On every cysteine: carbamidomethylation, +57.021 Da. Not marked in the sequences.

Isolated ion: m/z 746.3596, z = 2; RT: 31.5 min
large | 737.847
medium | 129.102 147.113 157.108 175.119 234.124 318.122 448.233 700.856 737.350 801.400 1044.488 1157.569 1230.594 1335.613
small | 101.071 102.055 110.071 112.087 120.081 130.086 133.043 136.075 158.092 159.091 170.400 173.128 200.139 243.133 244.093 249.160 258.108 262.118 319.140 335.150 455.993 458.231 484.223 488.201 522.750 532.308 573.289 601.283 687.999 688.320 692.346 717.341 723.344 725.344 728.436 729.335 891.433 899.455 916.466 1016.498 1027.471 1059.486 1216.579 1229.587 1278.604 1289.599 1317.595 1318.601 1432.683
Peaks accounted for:
y1 +R 175.119
y2 +C 335.150
y3 +I 448.233
y7 891.433
y10 +CNI 1278.604
y11 +G 1335.613
b4 488.201
b5 +I 601.283
b6 +S 688.320
b7 +I 801.400
b8++ +N 458.231
b9 +E 1044.488
b9++ 522.750
b10 +I 1157.569
b11 +C 1317.595
y1-H2O 157.108
y1-NH3 158.092
y2-NH3 318.122
b9-NH3 1027.471
a5 573.289
a9 1016.498
a11 1289.599
prec-H2O++ 737.350
prec-NH3++ 737.847
internal EI 243.133
internal NE 244.093
immonium E 102.055
immonium R-NH3 112.087
immonium C(cam) 133.043
b11 iso1 1318.601
Proposed sequence: RGCNISINEICR - near certain
Elemental formula: C58H102N22O20S2
Calculated monoisotopic mass: 1490.7082 Da
Explained intensity: 63%
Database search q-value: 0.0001
Protein match: Coronin (LOC116293970, A0A6P8HXL0)
Residues: 320-331
Observed mass: 1490.705 Da
Order not fixed by the main ion series: C3-N4
Probably mixed in: NFGLCTEHTGNLK, 2+, precursor 745.86. Ions: y1 147.113, b2 262.118, b3 319.140, y5 532.308, y8 899.455, y9 1059.486, y11 1229.587

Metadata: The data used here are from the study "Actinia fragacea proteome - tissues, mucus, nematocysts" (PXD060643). The sample comes from Actinia fragacea. Sample details: material: nematocysts; extract: SDT buffer protein extract, trypsin digest. Digestion protease: trypsin. Acquisition was done on Q Exactive HF.